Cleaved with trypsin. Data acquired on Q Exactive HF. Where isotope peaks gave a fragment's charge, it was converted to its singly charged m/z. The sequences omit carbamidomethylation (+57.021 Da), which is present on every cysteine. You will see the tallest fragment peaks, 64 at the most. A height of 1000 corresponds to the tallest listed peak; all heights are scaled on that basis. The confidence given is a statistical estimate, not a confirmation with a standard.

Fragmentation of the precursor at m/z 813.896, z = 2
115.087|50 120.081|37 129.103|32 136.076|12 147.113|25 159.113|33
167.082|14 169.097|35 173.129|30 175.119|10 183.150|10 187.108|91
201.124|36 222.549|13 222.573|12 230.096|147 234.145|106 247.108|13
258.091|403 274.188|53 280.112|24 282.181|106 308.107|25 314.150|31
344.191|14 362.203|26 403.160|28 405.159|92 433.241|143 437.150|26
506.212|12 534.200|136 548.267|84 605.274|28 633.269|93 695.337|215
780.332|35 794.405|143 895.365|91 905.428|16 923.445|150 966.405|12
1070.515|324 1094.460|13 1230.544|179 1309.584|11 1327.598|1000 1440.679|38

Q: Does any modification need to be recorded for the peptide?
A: No modifications to list.

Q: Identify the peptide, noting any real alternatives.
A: VSIPCFEVFDAQSK
Estimated probability: 0.99
Not ruled out: none

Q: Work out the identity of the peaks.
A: 147.113 (y1), 234.145 (y2), 362.203 (y3), 433.241 (y4), 548.267 (y5), 695.337 (y6), 794.405 (y7), 923.445 (y8), 1070.515 (y9), 1230.544 (y10), 1327.598 (y11), 1440.679 (y12), 187.108 (b2), 129.103 (y1-H2O), 344.191 (y3-H2O), 905.428 (y8-H2O), 1309.584 (y11-H2O), 169.097 (b2-H2O), 282.181 (b3-H2O), 159.113 (a2), 173.129 (int(SI-CO)), 201.124 (int(SI)), 230.096 (int(PC-CO)), 258.091 (int(PC)), 280.112 (int(CF-CO)), 308.107 (int(CF)), 405.159 (int(PCF)), 437.150 (int(CFE)), 534.200 (int(PCFE)), 633.269 (int(PCFEV)), 120.081 (Imm-F)

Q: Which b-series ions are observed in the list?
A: b2.